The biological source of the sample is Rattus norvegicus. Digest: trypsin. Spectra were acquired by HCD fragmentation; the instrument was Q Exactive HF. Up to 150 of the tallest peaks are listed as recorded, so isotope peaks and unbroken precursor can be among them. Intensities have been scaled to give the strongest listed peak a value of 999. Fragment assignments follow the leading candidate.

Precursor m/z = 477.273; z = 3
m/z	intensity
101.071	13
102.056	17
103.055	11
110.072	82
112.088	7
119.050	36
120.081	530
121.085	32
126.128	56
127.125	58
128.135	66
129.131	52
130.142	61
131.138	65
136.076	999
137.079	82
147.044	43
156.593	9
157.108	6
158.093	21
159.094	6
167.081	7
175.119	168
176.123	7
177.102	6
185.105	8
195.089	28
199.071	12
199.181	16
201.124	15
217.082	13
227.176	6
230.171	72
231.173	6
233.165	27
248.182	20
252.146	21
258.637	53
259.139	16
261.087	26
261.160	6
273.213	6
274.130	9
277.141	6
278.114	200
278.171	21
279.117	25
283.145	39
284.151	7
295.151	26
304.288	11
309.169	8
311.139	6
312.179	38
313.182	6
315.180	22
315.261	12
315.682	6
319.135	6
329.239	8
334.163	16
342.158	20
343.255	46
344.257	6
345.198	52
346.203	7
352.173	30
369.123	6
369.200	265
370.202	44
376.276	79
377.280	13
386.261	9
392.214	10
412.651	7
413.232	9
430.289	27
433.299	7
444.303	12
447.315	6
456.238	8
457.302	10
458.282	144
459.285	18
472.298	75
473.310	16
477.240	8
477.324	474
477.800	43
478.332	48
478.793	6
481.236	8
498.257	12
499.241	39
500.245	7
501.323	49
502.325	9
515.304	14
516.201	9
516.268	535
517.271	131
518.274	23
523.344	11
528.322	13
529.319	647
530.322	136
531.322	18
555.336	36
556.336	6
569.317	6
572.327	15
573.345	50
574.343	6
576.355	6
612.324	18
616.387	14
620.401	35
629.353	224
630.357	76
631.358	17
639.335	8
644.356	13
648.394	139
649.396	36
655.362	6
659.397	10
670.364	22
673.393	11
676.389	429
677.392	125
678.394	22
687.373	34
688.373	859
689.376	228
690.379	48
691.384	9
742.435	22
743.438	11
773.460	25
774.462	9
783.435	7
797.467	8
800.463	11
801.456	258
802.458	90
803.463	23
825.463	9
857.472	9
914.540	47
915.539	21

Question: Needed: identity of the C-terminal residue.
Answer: Arginine (R).

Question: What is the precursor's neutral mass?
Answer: Taking the proton mass 1.00728 off the m/z and then multiplying by 3 gives 1428.797 Da.

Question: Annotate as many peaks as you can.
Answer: y1 +R 175.12, y2 +H 312.18, y2++ 156.59, y3 +G 369.20, y3++ 185.11, y4 +F 516.27, y4++ 258.64, y5 +L 629.35, y5++ 315.18, y6 +I 742.44, y7 +D 857.47, b1 +[+229.1629]-L 343.26, b2 +E 472.30, b3 +T 573.35, b4 +D 688.37, b5 +I 801.46, b6 +L 914.54, y1-H2O 157.11, y1-NH3 158.09, y2-NH3 295.15, y3-NH3 352.17, y4-H2O 498.26, y4-NH3 499.24, y5-NH3 612.32, b3-H2O 555.34, b4-H2O 670.36, a1 315.26, a2 444.30, a5 773.46, int GH 195.09, int TD-H2O 199.07, int IL-CO 199.18, int TD 217.08, int IL 227.18, int LF-CO 233.17, int LF 261.16, int FGH 342.16, imm E 102.06, imm H 110.07, imm R-NH3 112.09, imm F 120.08, whole tag 230.17, reporter ion 126.13, reporter ion 127.13, reporter ion 128.14, reporter ion 129.13, reporter ion 130.14, reporter ion 131.14, imm F 13C 121.09, y1 13C 176.12, whole tag 13C 231.17, y4++ 13C 259.14, y2 13C 313.18, y5++ 13C 315.68, b1 13C 344.26, y3 13C 370.20, y4-NH3 13C 500.25, y4 13C 517.27, y4 13C2 518.27, b3-H2O 13C 556.34, b3 13C 574.34, y5 13C 630.36, y5 13C2 631.36, b4 13C 689.38, b4 13C2 690.38, b4 13C3 691.38, y6 13C 743.44, a5 13C 774.46, b5 13C 802.46, b5 13C2 803.46, b6 13C 915.54

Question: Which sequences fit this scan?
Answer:
1) [+229.1629]-LETDILFGHR [firm]

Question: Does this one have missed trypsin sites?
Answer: None.

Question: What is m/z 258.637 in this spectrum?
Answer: m/z 258.637 is identified as y4++, representing the last 4 residues (FGHR), charge 2+.